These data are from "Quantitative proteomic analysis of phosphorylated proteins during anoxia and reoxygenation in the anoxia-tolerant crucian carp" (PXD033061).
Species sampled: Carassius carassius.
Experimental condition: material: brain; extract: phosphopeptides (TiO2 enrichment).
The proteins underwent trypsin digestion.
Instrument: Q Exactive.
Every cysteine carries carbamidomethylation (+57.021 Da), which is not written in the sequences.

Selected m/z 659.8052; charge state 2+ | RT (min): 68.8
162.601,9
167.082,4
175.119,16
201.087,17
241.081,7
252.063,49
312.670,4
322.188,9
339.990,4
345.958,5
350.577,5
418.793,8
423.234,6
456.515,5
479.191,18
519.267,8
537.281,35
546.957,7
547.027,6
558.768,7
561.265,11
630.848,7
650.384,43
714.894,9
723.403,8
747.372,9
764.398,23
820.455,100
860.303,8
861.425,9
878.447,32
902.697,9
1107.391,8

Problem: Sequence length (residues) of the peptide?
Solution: Number of residues: 11.

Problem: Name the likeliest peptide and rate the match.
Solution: (-17.03)-QEAENNLNTFR - 0.99

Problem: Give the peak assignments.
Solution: 537.28 y4, 878.45 y7, 764.40 y6, 175.12 y1, 861.43 y7-NH3, 747.37 y6-NH3, 322.19 y2, 519.27 y4-H2O, 241.08 b2, 423.23 y3

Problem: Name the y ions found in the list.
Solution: y1, y2, y3, y4, y6 and y7.